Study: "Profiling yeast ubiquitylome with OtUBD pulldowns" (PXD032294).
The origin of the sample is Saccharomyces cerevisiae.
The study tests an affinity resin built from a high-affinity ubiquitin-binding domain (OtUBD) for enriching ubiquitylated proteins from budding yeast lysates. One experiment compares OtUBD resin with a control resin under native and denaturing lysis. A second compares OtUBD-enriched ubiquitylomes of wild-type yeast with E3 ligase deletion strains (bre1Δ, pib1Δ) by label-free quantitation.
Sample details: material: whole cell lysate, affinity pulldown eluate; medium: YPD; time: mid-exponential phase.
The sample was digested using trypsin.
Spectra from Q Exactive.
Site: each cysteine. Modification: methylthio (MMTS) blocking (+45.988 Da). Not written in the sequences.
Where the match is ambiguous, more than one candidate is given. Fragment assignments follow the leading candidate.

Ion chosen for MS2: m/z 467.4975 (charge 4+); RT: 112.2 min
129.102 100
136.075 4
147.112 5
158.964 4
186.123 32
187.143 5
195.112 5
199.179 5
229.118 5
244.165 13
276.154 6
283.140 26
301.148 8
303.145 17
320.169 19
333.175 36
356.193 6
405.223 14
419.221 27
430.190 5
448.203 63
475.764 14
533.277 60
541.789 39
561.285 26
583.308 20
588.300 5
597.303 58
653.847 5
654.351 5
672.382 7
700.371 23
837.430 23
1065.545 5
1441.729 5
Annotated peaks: 276.15 -> y2 +KE, 333.18 -> y3 +G, 448.20 -> y4 +D, 561.29 -> y5 +L, 320.17 -> b2 +YR, 700.37 -> b6, 837.43 -> b7 +H, 419.22 -> b7^2, 475.76 -> b8^2 +L, 1065.55 -> b9 +D, 533.28 -> b9^2, 597.30 -> b10^2 +Q, 653.85 -> b11^2 +L, 430.19 -> y4-H2O, 303.15 -> b2-NH3, 588.30 -> b10-H2O^2, 672.38 -> a6, 186.12 -> internal GK, 195.11 -> internal PP, 229.12 -> internal LD, 301.15 -> internal DGK, 136.08 -> imm Y, 654.35 -> b11^2 isotope
Match: YRPPSVHLDQLLDGKE, probability 0.99
Modifications: none
Calculated monoisotopic mass: 1865.9636 Da
Explained intensity: 66%
Bond coverage: 10 of 15
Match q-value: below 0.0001
Source protein: Chitin synthase 3 complex protein CSI2 (CSI2, Q08054)
Location: 326-341
Protein's organism: Saccharomyces cerevisiae
Observed mass: 1865.961 Da